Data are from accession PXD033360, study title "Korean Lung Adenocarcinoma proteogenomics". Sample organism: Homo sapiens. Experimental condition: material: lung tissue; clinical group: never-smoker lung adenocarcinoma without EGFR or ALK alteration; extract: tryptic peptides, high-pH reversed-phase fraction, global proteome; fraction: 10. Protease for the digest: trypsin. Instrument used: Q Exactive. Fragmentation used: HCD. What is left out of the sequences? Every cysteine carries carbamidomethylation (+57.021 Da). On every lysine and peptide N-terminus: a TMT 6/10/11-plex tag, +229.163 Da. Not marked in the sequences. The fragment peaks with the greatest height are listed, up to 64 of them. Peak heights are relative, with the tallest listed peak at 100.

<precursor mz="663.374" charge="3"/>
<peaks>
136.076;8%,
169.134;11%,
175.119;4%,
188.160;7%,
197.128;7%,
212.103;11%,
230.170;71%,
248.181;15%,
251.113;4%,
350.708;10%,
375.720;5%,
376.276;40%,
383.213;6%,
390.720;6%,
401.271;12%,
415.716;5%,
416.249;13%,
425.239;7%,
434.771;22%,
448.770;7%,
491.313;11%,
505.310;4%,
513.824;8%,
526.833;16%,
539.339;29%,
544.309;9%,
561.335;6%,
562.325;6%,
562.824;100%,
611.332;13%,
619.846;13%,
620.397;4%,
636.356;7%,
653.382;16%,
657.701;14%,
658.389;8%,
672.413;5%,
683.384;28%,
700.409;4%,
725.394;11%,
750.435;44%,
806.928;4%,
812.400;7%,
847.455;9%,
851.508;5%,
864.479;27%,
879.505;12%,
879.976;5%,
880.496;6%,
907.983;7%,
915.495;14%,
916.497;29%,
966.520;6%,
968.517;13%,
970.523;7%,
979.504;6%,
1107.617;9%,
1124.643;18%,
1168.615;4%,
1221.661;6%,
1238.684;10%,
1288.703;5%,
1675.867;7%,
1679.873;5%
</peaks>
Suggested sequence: WQRPVIDNPNYK [0.99]
Formula: C86[13C]8H144N22[15N]2O23
Theoretical neutral mass: 1987.1045 Da
Bond coverage: 10 of 11
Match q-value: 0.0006
Protein: Calnexin (CANX, P27824)
Neutral mass: 1987.100 Da
Specificity: one end was not made by the enzyme
Fragment annotation:
562.824	b7++
230.170	whole tag
750.435	y4+
376.276	y1+
539.339	y2+
683.384	b3-NH3+
864.479	y5+
1124.643	b7+
653.382	y3+
657.701	parent-NH3+++
619.846	b8++
416.249	b1+
611.332	b8-NH3++
879.505	b5-NH3+
212.103	int(NP)
725.394	b10++
169.134	int(PV-CO)
350.708	b3++
1238.684	b8+
544.309	b2+
1107.617	b7-NH3+
847.455	y5-NH3+
136.076	imm(Y)
636.356	y3-NH3+
425.239	int(PVID)
448.770	b5++
197.128	int(PV)
390.720	b4-NH3++
979.504	y6+
1221.661	b8-NH3+
375.720	y4++
1288.703	y9+
672.413	a3+
505.310	b6++
700.409	b3+
806.928	b11++